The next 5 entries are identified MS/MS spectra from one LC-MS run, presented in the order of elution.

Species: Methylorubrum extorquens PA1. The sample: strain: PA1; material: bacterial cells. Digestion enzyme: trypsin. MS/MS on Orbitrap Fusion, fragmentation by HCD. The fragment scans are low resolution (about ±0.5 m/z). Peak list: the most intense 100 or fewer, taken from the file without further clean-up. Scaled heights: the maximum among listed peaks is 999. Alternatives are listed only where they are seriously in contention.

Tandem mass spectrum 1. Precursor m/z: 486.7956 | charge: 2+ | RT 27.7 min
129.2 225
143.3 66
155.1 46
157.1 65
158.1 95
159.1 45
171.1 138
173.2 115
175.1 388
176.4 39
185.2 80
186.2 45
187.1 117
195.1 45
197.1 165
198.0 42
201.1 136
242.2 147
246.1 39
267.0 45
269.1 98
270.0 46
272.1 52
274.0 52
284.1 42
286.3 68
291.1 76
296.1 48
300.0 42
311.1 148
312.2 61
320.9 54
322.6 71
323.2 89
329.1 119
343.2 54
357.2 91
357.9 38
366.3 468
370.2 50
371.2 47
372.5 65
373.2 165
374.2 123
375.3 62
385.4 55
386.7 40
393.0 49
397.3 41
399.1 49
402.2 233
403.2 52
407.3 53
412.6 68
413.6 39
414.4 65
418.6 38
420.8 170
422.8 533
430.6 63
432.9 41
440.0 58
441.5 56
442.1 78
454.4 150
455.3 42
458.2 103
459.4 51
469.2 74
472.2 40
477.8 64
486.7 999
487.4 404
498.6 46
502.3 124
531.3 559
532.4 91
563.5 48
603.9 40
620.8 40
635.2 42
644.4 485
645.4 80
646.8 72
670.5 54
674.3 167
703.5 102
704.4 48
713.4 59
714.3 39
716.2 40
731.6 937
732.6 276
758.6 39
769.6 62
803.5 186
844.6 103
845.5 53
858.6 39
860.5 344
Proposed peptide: GALSLEVKR
Estimated probability: 0.99
Could also be: none
Assignments: 175.1 y1 +R; 402.2 y3 +VK; 531.3 y4 +E; 644.4 y5 +L; 731.6 y6 +S; 366.3 y6++; 844.6 y7 +L; 422.8 y7++; 129.2 b2 +GA; 242.2 b3 +L; 329.1 b4 +S; 670.5 b7 +LEV; 157.1 y1-H2O; 158.1 y1-NH3; 713.4 y6-H2O; 311.1 b4-H2O; 403.2 y3 isotope; 532.4 y4 isotope; 645.4 y5 isotope; 732.6 y6 isotope; 845.5 y7 isotope

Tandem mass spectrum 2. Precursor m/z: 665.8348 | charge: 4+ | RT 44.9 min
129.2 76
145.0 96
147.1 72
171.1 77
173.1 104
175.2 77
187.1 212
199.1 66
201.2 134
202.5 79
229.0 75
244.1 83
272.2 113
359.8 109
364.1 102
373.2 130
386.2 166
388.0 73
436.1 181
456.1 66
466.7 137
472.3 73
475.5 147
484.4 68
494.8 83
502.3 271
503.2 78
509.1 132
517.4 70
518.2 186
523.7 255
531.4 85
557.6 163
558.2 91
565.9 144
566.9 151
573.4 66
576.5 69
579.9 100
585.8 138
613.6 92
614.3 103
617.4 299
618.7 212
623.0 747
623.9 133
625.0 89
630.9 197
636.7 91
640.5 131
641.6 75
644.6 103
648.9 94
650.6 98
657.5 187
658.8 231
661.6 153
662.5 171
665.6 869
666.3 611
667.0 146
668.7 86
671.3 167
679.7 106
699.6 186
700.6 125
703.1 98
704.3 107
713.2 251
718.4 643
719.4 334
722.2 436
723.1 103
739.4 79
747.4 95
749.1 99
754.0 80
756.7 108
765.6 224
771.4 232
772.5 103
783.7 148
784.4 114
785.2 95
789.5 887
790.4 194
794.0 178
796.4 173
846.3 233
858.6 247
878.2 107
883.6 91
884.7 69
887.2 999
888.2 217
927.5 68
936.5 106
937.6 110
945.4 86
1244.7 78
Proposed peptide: AYRKPGTLELDPTSGEGVATDETPR
Estimated probability: 0.99
Could also be: none
Assignments: 175.2 y1 +R; 272.2 y2 +P; 373.2 y3 +T; 502.3 y4 +E; 617.4 y5 +D; 718.4 y6 +T; 359.8 y6++; 789.5 y7 +A; 945.4 y9 +GV; 388.0 b7++; 1244.7 b11; 623.0 b11++; 722.2 b13++ +PT; 765.6 b14++ +S; 794.0 b15++ +G; 858.6 b16++ +E; 936.5 b18++ +GV; 484.4 y4-H2O; 771.4 y7-H2O; 662.5 b12-H2O++; 785.2 b15-H2O++; 887.2 b17++ or y17++; 661.6 precursor-H2O++++; 503.2 y4 isotope; 719.4 y6 isotope; 772.5 y7-H2O isotope; 790.4 y7 isotope

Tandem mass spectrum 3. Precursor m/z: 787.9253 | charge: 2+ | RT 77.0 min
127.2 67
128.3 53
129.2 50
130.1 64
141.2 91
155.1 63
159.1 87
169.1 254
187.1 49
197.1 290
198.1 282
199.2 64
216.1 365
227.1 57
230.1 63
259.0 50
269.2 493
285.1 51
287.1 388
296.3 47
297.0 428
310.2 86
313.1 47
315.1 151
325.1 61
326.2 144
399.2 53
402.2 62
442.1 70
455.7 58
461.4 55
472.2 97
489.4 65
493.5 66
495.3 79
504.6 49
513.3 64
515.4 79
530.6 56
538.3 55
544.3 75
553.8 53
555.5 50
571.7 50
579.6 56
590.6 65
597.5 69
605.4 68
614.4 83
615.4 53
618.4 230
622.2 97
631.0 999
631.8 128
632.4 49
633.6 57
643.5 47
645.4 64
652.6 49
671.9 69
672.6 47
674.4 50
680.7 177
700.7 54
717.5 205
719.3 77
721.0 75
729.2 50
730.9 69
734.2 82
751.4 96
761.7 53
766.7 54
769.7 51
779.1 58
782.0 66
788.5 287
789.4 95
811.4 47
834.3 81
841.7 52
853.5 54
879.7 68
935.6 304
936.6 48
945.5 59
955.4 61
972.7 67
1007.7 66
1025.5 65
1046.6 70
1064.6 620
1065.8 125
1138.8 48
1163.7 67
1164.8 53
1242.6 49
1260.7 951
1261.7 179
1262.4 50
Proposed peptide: AGSVPVEFAVESLAAK
Estimated probability: 0.99
Could also be: none
Assignments: 402.2 y4; 489.4 y5 +S; 618.4 y6 +E; 717.5 y7 +V; 935.6 y9 +FA; 1064.6 y10 +E; 1163.7 y11 +V; 1260.7 y12 +P; 631.0 y12++; 680.7 y13++ +V; 216.1 b3 +AGS; 315.1 b4 +V; 130.1 y1-NH3; 1046.6 y10-H2O; 1242.6 y12-H2O; 297.0 b4-H2O; 287.1 a4; 622.2 b7-H2O or y12-H2O++; 936.6 y9 isotope; 1065.8 y10 isotope; 1164.8 y11 isotope; 1261.7 y12 isotope

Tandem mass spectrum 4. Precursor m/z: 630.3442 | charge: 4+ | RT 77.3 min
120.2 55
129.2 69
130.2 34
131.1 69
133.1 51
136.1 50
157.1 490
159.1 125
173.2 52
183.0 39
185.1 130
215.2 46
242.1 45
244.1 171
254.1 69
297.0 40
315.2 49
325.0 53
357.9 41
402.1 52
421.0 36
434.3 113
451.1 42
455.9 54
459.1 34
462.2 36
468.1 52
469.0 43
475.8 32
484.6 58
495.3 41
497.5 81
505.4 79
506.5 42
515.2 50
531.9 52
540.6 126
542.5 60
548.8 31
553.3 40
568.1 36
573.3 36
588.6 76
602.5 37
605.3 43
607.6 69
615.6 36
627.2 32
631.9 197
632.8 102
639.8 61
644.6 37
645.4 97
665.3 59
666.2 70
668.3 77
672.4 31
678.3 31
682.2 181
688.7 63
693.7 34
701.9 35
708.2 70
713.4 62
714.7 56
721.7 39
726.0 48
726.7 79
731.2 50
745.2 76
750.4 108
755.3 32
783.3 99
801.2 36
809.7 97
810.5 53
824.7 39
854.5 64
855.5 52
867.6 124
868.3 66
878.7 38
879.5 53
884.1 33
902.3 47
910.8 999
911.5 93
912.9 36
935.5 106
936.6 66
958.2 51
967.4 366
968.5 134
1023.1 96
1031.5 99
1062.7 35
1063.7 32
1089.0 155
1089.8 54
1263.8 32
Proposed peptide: ALSADQLSDELISLKKEQFNLR
Estimated probability: 0.99
Could also be: none
Assignments: 1062.7 y8; 809.7 y13++; 910.8 y15++ +SD; 967.4 y16++ +L; 645.4 y16+++; 1031.5 y17++ +Q; 1089.0 y18++ +D; 185.1 b2 +AL; 244.1 a3; 157.1 a2 or y1-H2O; 120.2 imm F

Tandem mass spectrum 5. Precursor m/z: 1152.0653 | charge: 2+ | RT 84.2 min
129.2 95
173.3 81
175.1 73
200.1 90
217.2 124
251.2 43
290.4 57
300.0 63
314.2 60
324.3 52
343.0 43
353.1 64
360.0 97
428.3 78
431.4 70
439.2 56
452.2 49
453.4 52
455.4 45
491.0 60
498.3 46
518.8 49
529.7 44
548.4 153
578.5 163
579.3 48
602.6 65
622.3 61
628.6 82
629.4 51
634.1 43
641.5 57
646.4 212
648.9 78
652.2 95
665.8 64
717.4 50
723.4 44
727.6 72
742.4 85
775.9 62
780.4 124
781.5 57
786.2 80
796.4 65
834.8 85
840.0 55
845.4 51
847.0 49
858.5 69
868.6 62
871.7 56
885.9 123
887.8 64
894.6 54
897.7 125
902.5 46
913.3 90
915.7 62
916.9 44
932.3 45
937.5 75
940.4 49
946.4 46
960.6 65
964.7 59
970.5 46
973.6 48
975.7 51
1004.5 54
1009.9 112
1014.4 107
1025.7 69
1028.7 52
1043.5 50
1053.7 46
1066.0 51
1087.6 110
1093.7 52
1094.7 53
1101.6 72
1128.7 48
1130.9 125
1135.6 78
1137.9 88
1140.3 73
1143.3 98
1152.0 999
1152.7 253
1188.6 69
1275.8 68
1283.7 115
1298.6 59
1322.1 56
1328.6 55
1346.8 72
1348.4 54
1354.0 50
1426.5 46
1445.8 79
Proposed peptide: MIDAQSIVVASTATGYFGQESK
Estimated probability: 0.99
Could also be: none
Assignments: 548.4 y5; 915.7 y8 +GYF; 1087.6 y10 +AT; 1188.6 y11 +T; 1275.8 y12 +S; 1346.8 y13 +A; 723.4 y14++ +V; 360.0 b3 +MID; 431.4 b4 +A; 646.4 b6 +QS; 1028.7 b10; 129.2 y1-H2O; 1328.6 y13-H2O; 742.4 b7-NH3; 940.4 b9-NH3; 217.2 a2; 1143.3 precursor-H2O++